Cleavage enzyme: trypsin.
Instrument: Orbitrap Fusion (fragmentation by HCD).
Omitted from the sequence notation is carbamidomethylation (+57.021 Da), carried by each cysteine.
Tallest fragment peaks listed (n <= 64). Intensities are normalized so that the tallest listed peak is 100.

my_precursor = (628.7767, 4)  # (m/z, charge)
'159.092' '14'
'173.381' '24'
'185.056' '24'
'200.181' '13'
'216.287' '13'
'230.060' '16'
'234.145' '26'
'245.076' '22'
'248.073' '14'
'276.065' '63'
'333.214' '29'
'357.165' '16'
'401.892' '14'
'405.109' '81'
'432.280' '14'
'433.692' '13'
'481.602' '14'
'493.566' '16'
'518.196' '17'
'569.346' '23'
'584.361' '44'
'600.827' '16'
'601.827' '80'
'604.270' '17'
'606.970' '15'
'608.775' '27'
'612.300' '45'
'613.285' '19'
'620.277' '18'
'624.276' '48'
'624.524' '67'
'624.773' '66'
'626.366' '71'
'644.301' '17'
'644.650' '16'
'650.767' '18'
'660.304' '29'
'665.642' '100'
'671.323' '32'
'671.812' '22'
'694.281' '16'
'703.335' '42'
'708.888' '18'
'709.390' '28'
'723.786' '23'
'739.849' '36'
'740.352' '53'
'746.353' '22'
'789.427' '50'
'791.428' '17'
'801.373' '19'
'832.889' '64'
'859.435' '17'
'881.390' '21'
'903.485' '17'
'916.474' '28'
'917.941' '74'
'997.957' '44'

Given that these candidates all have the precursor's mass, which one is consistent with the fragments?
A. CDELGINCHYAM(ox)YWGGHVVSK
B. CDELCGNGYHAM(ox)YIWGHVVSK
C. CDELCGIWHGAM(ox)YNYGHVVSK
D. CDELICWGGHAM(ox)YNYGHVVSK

C. Ion types: b and y; matched: 13 for A, 15 for B, 22 for C and 18 for D.

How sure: 99%
What each peak is:
  159.09 W immonium
  234.15 y2
  245.08 int DE
  248.07 a2
  276.07 b2
  333.21 y3
  405.11 b3
  432.28 y4
  493.57 y13^3
  518.20 b4
  569.35 y5
  612.30 y16^3
  624.28 precursor-H2O^4
  624.52 precursor-NH3^4
  624.77 precursor-NH3^4 isotope
  626.37 y6
  665.64 y17^3
  671.32 y12^2
  694.28 b17^3
  703.34 y18^3
  723.79 b12^2
  739.85 y13^2
  740.35 y13^2 isotope
  746.35 y19^3
  789.43 y7
  832.89 y14^2
  903.49 y8
  917.94 y16^2
  997.96 y17^2